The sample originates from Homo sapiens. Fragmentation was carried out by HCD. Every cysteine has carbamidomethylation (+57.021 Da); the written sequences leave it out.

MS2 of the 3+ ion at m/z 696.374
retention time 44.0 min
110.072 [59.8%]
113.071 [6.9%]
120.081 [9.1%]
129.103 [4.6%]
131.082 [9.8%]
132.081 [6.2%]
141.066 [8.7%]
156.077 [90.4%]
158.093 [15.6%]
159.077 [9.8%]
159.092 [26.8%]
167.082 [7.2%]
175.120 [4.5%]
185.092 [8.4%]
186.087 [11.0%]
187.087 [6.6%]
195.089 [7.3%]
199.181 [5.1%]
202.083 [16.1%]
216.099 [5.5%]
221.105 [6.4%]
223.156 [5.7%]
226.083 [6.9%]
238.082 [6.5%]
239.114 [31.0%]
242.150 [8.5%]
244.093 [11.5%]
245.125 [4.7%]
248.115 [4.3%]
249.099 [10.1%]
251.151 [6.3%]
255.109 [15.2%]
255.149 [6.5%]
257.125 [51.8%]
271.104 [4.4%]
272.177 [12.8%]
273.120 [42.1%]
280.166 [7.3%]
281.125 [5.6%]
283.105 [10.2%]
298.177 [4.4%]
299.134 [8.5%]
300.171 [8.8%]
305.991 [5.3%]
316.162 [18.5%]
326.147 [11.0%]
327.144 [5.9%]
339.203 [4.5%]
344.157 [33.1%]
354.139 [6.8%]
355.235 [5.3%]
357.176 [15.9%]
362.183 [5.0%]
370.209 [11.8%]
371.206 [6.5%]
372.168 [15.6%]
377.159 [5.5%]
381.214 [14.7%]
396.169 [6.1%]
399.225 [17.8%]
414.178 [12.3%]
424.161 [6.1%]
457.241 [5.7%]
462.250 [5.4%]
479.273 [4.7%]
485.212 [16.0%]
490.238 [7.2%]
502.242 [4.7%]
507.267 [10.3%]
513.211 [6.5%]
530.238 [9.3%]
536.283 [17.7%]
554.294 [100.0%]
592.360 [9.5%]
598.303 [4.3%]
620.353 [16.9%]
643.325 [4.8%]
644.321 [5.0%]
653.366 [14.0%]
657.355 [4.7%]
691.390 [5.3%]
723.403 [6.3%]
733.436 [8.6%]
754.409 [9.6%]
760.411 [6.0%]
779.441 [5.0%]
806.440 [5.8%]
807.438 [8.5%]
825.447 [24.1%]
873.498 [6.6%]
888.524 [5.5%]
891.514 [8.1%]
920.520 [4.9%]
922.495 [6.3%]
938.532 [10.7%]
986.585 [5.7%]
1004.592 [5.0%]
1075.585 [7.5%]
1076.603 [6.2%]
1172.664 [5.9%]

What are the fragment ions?
156.08 (y1 +H) | 257.13 (y2 +T) | 370.21 (y3 +L) | 457.24 (y4 +S) | 554.29 (y5 +P) | 653.37 (y6 +V) | 754.41 (y7 +T) | 825.45 (y8 +A) | 938.53 (y9 +I) | 1075.59 (y10 +H) | 779.44 (y14²⁺) | 159.08 (b2 +AS) | 273.12 (b3 +N) | 344.16 (b4 +A) | 530.24 (b5 +W) | 643.33 (b6 +I) | 239.11 (y2-H2O) | 536.28 (y5-H2O) | 807.44 (y8-H2O) | 920.52 (y9-H2O) | 657.36 (y12-H2O²⁺) | 141.07 (b2-H2O) | 255.11 (b3-H2O) | 326.15 (b4-H2O) | 513.21 (b5-NH3) | 131.08 (a2) | 245.13 (a3) | 316.16 (a4) | 502.24 (a5) | 158.09 (internal NA-CO) | 167.08 (internal PS-H2O) | 185.09 (internal PS) | 186.09 (internal NA) | 202.08 (internal SN) | 223.16 (internal HI-CO) | 242.15 (internal LQ) | 251.15 (internal HI) | 272.18 (internal WI-CO) | 280.17 (internal TVP-H2O) | 298.18 (internal TVP) | 300.17 (internal WI) | 355.24 (internal ILQ) | 371.21 (internal AWI) | 372.17 (internal NAW) | 399.23 (internal PSLT) | 507.27 (internal LQQH) | 110.07 (imm(H)) | 159.09 (imm(W))

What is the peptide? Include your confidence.
ASNAWILQQHIATVPSLTH
Confidence in the match: 99%

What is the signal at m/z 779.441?
Assignment for m/z 779.441: y14²⁺, i.e. the last 14 residues (ILQQHIATVPSLTH), charge 2+.

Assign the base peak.
The annotation at m/z 554.294 is y5, which stands for the last 5 residues (PSLTH), charge 1+.